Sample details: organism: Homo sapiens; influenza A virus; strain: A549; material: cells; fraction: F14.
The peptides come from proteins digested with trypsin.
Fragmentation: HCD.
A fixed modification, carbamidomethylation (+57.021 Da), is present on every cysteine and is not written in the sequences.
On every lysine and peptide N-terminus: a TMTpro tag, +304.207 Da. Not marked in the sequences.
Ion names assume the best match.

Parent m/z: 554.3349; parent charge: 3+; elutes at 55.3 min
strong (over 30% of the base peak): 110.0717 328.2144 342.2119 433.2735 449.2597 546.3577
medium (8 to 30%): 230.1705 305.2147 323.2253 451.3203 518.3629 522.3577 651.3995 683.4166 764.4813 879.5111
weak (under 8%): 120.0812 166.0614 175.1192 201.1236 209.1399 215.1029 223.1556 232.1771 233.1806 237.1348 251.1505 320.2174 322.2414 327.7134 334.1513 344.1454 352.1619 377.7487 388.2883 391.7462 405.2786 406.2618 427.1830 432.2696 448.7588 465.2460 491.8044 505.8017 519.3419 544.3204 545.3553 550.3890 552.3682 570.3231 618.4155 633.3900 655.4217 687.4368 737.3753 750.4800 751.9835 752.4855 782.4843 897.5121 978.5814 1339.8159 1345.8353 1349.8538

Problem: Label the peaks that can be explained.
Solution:
y1: 451.3203
y2: 522.3577
y3: 651.3995
y4: 764.4813
y5: 879.5111
y6: 978.5814
b1: 433.2735
b2: 546.3577
b3: 683.4166
b3(2+): 342.2119
b4: 782.4843
b4(2+): 391.7462
b5: 897.5121
b5(2+): 449.2597
b6(2+): 505.8017
b7(2+): 570.3231
y3-18: 633.3900
a1: 405.2786
a2: 518.3629
a3: 655.4217
HV-28 internal: 209.1399
VD internal: 215.1029
IH-28 internal: 223.1556
HV internal: 237.1348
IH internal: 251.1505
HVD internal: 352.1619
IHVD internal: 465.2460
H immonium: 110.0717
whole tag: 305.2147

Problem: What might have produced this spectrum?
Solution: QIHVDIEAK - near certain

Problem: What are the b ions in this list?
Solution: b1, b2, b3, b4, b5, b6 and b7.